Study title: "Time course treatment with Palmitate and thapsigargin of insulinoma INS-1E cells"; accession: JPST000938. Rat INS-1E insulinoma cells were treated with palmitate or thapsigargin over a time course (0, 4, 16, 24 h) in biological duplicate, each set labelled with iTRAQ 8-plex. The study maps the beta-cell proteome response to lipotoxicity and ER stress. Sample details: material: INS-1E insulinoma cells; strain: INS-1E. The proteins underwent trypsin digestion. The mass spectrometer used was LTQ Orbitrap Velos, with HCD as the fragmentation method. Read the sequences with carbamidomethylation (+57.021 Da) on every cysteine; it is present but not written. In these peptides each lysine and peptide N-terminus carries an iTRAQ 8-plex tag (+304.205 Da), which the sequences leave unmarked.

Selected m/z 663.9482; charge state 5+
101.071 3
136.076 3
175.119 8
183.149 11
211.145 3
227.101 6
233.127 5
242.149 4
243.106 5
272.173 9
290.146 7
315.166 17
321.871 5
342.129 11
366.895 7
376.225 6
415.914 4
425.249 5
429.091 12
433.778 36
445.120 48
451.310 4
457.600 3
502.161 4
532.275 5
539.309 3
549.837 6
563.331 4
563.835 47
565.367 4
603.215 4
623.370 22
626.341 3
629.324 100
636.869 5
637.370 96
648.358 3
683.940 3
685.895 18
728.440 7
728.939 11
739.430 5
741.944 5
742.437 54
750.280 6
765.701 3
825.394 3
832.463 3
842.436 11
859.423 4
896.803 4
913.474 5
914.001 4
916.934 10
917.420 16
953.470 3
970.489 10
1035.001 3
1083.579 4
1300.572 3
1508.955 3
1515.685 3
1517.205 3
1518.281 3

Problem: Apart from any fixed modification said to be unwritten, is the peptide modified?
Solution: No, nothing to report.

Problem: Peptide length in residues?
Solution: Residues: 22.

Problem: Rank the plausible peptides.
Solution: EKPYFPIPEDCTFIQNVPLEDR (prob. 99%)

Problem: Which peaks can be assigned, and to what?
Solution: imm. Q = 101.071, imm. Y = 136.076, y1 = 175.119, int. PI-CO = 183.149, int. PI = 211.145, int. PE = 227.101, int. IQ = 242.149, int. QN = 243.106, y2 = 290.146, y5^2 = 315.166, int. PED = 342.129, b2^2 = 433.778, int. PEDC = 502.161, y4 = 532.275, b4^2 = 563.835, int. PEDCT = 603.215, y5 = 629.324, b5^2 = 637.370, b6^2 = 685.895, b7^2 = 742.437, int. PEDCTF = 750.280, y7-NH3 = 825.394, y7 = 842.436, y15^2 = 916.934, y8-NH3 = 953.470, y8 = 970.489, b12-NH3^2 = 1035.001, y9 = 1083.579

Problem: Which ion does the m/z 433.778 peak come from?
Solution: Peak at m/z 433.778, assigned b2^2: the first 2 residues (EK), charge 2+.

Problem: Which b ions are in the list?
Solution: b2, b4, b5, b6 and b7.

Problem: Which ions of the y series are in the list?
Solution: y1, y2, y4, y5, y7, y8, y9 and y15.